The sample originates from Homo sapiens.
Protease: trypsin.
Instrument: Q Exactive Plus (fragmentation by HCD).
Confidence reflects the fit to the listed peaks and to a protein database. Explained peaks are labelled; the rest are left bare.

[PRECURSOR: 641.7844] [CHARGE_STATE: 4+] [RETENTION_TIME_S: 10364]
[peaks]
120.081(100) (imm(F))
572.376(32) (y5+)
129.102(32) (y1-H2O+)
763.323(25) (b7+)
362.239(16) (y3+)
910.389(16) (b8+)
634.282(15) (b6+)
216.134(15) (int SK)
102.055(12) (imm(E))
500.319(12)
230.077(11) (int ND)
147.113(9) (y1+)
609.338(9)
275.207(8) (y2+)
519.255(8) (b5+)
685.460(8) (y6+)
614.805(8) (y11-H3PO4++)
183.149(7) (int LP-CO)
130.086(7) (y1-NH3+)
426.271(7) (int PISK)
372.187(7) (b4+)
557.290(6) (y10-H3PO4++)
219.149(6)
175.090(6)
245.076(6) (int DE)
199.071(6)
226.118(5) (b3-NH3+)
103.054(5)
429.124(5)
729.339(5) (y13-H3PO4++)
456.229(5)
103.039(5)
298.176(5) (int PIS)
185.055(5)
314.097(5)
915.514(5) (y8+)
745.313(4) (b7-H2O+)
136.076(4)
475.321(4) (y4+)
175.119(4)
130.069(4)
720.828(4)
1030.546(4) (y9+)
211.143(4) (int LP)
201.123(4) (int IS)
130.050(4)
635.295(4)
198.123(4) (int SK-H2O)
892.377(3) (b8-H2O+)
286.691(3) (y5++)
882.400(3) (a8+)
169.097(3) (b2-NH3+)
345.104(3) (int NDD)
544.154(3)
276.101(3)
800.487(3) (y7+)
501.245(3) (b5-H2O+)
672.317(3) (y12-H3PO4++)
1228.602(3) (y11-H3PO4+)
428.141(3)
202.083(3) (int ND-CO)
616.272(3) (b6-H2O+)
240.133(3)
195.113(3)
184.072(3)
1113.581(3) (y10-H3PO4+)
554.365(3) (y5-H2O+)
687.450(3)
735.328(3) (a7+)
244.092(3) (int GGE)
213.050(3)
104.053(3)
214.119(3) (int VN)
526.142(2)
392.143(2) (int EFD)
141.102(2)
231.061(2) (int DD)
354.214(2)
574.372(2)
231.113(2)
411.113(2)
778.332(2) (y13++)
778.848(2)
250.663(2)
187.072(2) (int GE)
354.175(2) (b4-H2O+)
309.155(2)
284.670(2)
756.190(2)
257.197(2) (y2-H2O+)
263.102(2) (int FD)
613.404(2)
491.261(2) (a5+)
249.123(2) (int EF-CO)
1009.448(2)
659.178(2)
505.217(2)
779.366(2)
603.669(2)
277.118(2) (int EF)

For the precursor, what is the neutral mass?
The m/z less the proton mass (1.00728), all multiplied by 4, is 2563.108 Da.

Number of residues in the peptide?
A total of 22 residues.

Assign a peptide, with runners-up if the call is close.
KGGEFDEFVNDDT[+79.9663]DDDLPISKK, 99%

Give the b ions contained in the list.
b4, b5, b6, b7 and b8.

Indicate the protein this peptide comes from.
RNA polymerase-associated protein CTR9 homolog (CTR9, Q6PD62), residues 913 to 934.

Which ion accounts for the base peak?
The identity of the m/z 120.081 peak is imm(F): the immonium ion of phenylalanine.

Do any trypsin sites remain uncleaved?
2 skipped, after K1 and K21.